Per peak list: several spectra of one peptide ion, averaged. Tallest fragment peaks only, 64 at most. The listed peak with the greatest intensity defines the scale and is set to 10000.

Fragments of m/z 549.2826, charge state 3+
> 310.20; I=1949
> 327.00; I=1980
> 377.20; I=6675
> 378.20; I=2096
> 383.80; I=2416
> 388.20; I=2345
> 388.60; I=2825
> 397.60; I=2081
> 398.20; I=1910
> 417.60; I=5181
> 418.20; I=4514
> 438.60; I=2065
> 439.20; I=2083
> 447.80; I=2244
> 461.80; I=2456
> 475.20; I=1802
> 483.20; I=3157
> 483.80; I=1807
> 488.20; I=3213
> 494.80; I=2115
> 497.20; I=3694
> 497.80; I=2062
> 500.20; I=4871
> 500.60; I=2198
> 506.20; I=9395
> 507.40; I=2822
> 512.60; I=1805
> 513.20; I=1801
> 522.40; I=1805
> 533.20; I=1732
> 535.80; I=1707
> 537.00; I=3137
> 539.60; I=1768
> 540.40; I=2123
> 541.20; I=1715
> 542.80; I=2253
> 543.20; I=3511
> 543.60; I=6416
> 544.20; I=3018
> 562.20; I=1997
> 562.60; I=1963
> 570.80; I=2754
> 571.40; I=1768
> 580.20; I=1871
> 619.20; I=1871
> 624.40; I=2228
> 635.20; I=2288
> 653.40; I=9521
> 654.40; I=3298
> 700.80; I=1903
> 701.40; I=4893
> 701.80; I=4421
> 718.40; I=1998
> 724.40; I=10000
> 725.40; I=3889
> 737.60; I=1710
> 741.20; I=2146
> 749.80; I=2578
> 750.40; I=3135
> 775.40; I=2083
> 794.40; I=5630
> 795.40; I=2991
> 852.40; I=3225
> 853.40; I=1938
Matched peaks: 377.20 (y3), 378.20 (y3 iso1), 397.60 (b7^2), 461.80 (b8^2), 497.20 (b9^2), 506.20 (y4), 507.40 (y4 iso1), 543.60 (precursor-18^3), 570.80 (b10^2), 580.20 (y10^2), 653.40 (y5), 654.40 (y5 iso1), 701.40 (y12^2), 724.40 (y6), 725.40 (y6 iso1), 749.80 (y13^2), 794.40 (b7), 795.40 (b7 iso1), 852.40 (y7), 853.40 (y7 iso1)
Peptide: FPLEHAVQAFETTR
Certainty: secure
PTMs: none
Molecular formula: C75H112N20O22
Share of listed intensity explained: 45%
Bond coverage: 8 of 13
Stretches of unproven order: L3-E4, H5-V7, T12-R14

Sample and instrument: The sample was obtained from Danio rerio. The technique used to fragment the peptides was CID. Low-resolution MS/MS; allow 0.5 m/z on fragment masses.